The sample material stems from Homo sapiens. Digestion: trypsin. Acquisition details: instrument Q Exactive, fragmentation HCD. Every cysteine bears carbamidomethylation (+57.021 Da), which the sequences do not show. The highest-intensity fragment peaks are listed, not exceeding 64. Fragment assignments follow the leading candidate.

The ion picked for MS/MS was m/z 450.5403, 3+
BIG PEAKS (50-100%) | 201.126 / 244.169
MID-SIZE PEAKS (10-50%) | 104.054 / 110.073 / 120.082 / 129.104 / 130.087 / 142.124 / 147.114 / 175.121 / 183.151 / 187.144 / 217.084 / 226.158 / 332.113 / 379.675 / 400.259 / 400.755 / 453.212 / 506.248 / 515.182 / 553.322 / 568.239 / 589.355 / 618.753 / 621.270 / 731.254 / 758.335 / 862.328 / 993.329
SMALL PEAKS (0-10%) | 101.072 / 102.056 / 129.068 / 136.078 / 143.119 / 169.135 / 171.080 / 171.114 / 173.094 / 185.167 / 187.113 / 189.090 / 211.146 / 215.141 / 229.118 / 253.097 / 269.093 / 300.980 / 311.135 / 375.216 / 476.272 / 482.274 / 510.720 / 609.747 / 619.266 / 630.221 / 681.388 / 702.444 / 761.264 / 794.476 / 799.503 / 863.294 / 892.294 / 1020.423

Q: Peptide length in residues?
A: It contains 11 residues.

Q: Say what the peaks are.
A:
147.114 → y1 +K
244.169 → y2 +P
375.216 → y3 +M
506.248 → y4 +M
621.270 → y5 +D
311.135 → y5(2+)
758.335 → y6 +H
379.675 → y6(2+)
453.212 → y7(2+) +F
1020.423 → y8 +D
510.720 → y8(2+)
568.239 → y9(2+) +D
618.753 → y10(2+) +T
215.141 → b2 +IT
129.104 → y1-18
130.087 → y1-17
226.158 → y2-18
609.747 → y10-18(2+)
187.144 → a2
189.090 → int TD-28
217.084 → int TD
332.113 → int TDD
104.054 → imm M
110.073 → imm H
120.082 → imm F

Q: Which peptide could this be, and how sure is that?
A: ITDDFHDMMPK, almost certain, 99%